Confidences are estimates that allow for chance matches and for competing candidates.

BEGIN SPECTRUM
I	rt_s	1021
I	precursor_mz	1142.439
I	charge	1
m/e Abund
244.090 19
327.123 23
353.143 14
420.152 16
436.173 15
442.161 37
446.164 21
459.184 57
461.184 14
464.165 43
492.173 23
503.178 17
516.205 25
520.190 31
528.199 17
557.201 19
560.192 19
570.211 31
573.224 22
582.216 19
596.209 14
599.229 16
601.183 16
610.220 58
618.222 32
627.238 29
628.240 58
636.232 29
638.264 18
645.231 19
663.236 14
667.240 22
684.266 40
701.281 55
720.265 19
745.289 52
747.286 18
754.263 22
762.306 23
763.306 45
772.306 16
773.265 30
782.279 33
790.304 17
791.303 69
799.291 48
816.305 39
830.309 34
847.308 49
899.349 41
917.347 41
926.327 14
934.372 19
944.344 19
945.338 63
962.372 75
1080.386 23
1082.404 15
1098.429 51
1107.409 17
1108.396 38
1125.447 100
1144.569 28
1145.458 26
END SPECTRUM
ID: YYDQGYGNY [confident]
Elemental formula: C53H63N11O18
Share of listed intensity explained: 32%
Observed mass: 1141.432 Da
Assigned peaks:
y3	353.143
y4	516.205
y5	573.224
y6	701.281
y7	816.305
b2	327.123
b3	442.161
b4	570.211
b5	627.238
b6	790.304
b7	847.308
y6-NH3	684.266
y7-NH3	799.291
b5-NH3	610.220
b6-NH3	773.265
b7-NH3	830.309
b8-NH3	944.344
a6	762.306
internal YDQG	464.165

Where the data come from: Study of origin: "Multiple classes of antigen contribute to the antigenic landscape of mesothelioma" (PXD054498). The sample material stems from Homo sapiens. The sample: material: pleural effusion cells; clinical group: epithelioid malignant pleural mesothelioma; extract: HLA class I peptides (W6/32 immunoprecipitation). Was there a digestion step? No, the peptides were measured without protease treatment. The mass spectrometer was Bruker Daltonics timsTOF series.